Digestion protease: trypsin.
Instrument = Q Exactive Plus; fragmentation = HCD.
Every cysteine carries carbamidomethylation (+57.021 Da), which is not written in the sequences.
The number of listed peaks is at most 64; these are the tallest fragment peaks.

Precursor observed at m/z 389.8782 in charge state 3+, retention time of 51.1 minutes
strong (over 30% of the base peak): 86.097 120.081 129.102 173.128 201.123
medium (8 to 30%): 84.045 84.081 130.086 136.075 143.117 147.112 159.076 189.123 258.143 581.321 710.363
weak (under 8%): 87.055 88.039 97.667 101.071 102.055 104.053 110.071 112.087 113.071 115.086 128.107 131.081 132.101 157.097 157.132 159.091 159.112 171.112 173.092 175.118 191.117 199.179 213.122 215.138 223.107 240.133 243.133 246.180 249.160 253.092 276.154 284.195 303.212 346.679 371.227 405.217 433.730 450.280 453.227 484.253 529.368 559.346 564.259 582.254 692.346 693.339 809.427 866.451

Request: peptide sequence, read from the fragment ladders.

The precursor ion at m/z 389.8782 carries charge 3+, so its neutral mass is 1166.613 Da.

Start at 19.018 (water plus a proton) and follow the y series from the C-terminus:
y1 147.112: +128.094 = K
y2 303.212: +156.100 = R
y3 450.280: +147.068 = F
y4 581.321: +131.041 = M
y5 710.363: +129.042 = E
y6 809.427: +99.064 = V
y7 866.451: +57.024 = G
Step from the last y ion to MH+: 301.17 = an unresolved gap

Reading, N- to C-terminus: [301.17 Da]GVEMFRK (unresolved stretches are given as masses).

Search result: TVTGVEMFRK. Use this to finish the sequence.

- TVT: calculated 301.164, observed 301.17
The peptide's calculated mass is 1166.612 Da.

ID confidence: very high
Fragment ions: 173.128 = a2+ | 129.102 = y1-H2O+ | 201.123 = b2+ | 120.081 = imm F | 147.112 = y1+ | 84.081 = imm K-NH3 | 710.363 = y5+ | 130.086 = y1-NH3+ | 581.321 = y4+ | 258.143 = internal-VTG | 159.076 = internal-TG | 84.045 = imm E-H2O | 102.055 = imm E | 866.451 = y7+ | 131.081 = internal-TG-CO | 450.280 = y3+ | 484.253 = y8++ | 809.427 = y6+ | 433.730 = y7++ | 157.097 = internal-GV | 104.053 = imm M | 692.346 = y5-H2O+ | 303.212 = y2+ | 405.217 = y6++ | 346.679 = y5-H2O++ | 112.087 = imm R-NH3 | 240.133 = internal-VTG-H2O | 693.339 = y5-NH3+ | 564.259 = internal-EMFR